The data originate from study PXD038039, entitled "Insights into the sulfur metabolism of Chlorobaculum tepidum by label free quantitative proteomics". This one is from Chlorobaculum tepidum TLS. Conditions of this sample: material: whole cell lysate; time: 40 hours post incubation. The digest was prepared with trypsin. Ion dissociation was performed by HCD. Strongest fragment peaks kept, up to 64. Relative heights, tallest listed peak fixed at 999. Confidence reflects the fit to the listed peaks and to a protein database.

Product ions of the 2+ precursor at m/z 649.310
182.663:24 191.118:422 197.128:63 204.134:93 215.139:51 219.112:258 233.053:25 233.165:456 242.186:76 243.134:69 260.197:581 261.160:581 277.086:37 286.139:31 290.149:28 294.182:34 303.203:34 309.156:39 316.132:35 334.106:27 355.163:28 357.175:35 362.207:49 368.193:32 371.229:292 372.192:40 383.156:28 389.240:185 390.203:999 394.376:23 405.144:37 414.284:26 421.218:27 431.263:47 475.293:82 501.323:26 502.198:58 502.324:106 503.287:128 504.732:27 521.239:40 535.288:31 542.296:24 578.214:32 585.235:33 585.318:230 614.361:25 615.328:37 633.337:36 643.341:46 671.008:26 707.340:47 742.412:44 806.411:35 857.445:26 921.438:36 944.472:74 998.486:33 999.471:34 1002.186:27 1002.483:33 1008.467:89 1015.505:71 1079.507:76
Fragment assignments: 204.134 is y2; 303.203 is y3; 431.263 is y4; 707.340 is y6; 806.411 is y7; 921.438 is y8; 1008.467 is y9; 504.732 is y9++; 1079.507 is y10; 219.112 is b2; 290.149 is b3; 542.296 is y5-H2O; 643.341 is y6-CH4SO; 742.412 is y7-CH4SO; 944.472 is y9-CH4SO; 1015.505 is y10-CH4SO; 191.118 is a2
ID: AFASDVM(+15.99)EQVGK
Est. probability: 0.99
Elemental formula: C55H88N14O20S
Share of listed intensity explained: 23%
Cleavages seen: 8 of 11
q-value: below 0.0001
Protein match: Proton transporting ATPase, E1-E2 family (CT1683, Q8KBU9)
Order not fixed by the main ion series: A1-F2, M7-E8, G11-K12